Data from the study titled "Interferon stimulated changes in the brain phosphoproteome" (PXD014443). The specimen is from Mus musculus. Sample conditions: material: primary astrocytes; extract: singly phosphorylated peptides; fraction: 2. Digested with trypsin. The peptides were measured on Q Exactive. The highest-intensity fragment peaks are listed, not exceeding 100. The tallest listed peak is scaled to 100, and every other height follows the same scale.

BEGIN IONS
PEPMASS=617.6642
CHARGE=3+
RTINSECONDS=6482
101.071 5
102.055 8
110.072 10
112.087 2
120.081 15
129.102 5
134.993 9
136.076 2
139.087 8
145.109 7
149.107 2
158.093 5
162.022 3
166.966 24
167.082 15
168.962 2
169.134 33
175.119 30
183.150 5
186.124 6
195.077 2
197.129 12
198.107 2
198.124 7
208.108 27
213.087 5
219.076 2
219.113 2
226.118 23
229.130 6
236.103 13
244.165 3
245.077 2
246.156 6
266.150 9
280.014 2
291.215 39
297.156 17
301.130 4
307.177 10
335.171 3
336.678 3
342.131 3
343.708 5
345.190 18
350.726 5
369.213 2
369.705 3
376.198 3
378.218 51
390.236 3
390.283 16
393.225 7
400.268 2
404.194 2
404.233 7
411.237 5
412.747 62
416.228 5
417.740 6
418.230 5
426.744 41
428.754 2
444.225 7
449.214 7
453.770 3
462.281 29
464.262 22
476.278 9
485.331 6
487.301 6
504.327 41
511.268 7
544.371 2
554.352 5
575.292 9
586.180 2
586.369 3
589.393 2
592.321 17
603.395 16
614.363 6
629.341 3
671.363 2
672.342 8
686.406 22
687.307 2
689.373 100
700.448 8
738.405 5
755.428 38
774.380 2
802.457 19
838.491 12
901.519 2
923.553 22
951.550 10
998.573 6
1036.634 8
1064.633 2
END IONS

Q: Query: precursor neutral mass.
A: M = (m/z − 1.00728) × 3 = 1849.971 Da.

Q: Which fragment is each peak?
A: 101.07 (Q immonium), 112.09 (R-NH3 immonium), 120.08 (F immonium), 145.11 (cleaved tag), 158.09 (y1-NH3), 169.13 (PV-CO internal), 175.12 (y1), 197.13 (PV internal), 198.12 (PQ-CO internal), 219.11 (AF internal), 226.12 (PQ internal), 229.13 (y2-NH3), 246.16 (y2), 297.16 (PQA internal), 336.68 (y6-NH3 2+), 343.71 (b5 2+), 345.19 (y6 2+), 376.20 (y3-NH3), 378.22 (b6-H3PO4 2+), 393.23 (y3), 426.74 (b7-H3PO4 2+), 444.23 (PQAF internal), 464.26 (y4), 476.28 (b8-H3PO4 2+), 485.33 (b3), 554.35 (b4-H2O), 575.29 (y5-NH3), 592.32 (y5), 672.34 (y6-NH3), 686.41 (b5), 689.37 (y6), 755.43 (b6-H3PO4), 802.46 (y7), 901.52 (y8), 951.55 (b8-H3PO4), 998.57 (y9), 1064.63 (b9-H3PO4)

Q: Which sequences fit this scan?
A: [iTRAQ4plex]-RLASNS[Phospho]PVLPQAFAR
Estimated probability: 99%

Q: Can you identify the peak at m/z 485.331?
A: The annotation at m/z 485.331 is b3, which stands for the first 3 residues (RLA), charge 1+.

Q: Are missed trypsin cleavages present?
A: Count: 1. Location: after R1.

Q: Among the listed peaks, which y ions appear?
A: y1, y2, y3, y4, y5, y6, y7, y8 and y9.

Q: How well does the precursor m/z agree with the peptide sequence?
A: The theoretical value, m/z 617.6635, yields a relative error of +1.2 ppm.